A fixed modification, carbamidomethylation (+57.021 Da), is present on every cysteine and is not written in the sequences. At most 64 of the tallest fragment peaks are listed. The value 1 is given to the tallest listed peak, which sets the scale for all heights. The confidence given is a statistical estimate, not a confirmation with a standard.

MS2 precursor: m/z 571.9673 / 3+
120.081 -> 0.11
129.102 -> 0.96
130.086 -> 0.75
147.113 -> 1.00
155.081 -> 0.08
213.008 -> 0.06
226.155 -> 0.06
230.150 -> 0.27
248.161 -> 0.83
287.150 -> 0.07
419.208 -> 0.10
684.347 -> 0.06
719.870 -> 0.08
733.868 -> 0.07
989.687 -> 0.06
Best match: FRDMAHRGELPGVTK
Posterior probability: 90%
PTMs: none
Monoisotopic mass: 1712.8781 Da
Precursor error: +1.2 ppm
Bonds covered: 4 of 14
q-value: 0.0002
Measured neutral mass: 1712.880 Da
Peak assignments: immonium F at 120.08; y1-H2O at 129.10; y1-NH3 at 130.09; y1 at 147.11; int. PG at 155.08; y2-H2O at 230.15; y2 at 248.16; b2-NH3 at 287.15; b3 at 419.21; b12^2+ at 684.35; b13^2+ at 733.87

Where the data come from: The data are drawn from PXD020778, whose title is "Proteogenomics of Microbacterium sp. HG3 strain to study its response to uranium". Sample origin: Microbacterium sp. Conditions of this sample: strain: HG3. The digestion used trypsin. Analysis was carried out on Q Exactive HF.